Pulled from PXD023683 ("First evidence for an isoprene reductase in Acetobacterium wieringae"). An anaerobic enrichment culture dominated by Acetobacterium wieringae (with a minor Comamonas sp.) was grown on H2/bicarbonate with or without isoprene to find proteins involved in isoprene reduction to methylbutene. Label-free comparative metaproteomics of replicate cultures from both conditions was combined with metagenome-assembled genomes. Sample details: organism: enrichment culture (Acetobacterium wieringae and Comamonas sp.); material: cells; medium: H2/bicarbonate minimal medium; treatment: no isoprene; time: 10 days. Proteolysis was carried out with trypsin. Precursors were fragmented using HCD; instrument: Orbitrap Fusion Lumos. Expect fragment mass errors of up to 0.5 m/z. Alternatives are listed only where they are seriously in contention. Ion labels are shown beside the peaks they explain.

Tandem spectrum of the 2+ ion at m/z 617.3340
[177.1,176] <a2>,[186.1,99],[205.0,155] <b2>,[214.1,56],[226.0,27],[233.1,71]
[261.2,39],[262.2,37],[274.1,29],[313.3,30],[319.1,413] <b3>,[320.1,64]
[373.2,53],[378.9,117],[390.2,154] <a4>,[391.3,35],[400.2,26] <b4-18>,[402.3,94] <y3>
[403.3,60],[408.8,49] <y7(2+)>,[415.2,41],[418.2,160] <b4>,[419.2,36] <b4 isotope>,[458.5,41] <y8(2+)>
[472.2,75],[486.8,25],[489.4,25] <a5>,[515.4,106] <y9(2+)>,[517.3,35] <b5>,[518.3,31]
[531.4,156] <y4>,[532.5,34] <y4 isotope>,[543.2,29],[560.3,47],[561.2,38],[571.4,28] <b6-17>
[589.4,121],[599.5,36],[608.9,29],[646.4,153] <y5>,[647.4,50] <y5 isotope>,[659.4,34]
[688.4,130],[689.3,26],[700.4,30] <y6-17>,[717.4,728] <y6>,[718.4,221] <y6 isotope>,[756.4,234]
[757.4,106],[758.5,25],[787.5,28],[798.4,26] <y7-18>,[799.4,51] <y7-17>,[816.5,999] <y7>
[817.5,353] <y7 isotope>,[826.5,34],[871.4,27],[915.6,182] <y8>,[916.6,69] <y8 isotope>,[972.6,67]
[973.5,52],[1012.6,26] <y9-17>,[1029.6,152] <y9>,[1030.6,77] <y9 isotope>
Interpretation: GFNVVADEVRK, probability 0.99
Mods: none | Elemental formula: C54H88N16O17 | Share of listed intensity explained: 71% | Cleavages seen: 7 of 10 | Measured neutral mass: 1232.653 Da | Order taken from the database: G1-F2, V9-K11